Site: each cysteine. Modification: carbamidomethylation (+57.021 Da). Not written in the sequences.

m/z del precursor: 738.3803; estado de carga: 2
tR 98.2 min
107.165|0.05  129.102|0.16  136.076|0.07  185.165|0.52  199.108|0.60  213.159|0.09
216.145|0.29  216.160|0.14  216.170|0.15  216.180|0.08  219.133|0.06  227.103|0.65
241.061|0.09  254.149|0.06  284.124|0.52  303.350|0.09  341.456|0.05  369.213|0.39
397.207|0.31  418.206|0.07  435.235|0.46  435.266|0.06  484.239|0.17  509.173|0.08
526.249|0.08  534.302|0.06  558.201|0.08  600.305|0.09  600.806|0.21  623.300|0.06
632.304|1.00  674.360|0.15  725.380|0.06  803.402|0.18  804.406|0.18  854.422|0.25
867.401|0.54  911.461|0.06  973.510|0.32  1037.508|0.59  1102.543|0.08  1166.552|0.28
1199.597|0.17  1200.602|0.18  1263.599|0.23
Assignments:
- y_3 +PYR, 435.235
- y_4 +V, 534.302
- y_7 +EGM[Oxidation], 867.401
- y_9 +GI, 1037.508
- y_10 +E, 1166.552
- y_11 +P, 1263.599
- y_11++, 632.304
- b_2 +LV, 213.159
- y_3-NH3, 418.206
- y_6-CH4SO, 674.360
- y_7-CH4SO, 803.402
- y_9-CH4SO, 973.510
- y_11-CH4SO, 1199.597
- y_11-CH4SO++, 600.305
- y_11-H2O++, 623.300
- a_2, 185.165
- internal-PEG, 284.124
- internal-PEGI, 397.207
- internal-PEGIE, 526.249
- Y immonium, 136.076
- y_7-CH4SO M+1, 804.406
- y_11-CH4SO M+1, 1200.602
Best match: LVPEGIEGM[Oxidation]VPYR
Reliability: high, 99%
Other contenders: n/a
Bonds covered: 6 of 12 | Protein: Inosine-5'-monophosphate dehydrogenase (guaB, B9L902) | Protein positions: 408-420 | Residues the ladder does not order: L1-V2, G5-I6, E7-M9, P11-R13

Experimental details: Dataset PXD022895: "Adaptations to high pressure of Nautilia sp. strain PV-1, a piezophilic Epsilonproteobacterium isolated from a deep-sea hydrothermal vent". Sample from Nautilia sp. PV-1. Peptides were generated by digestion with trypsin. Acquired on Q Exactive HF.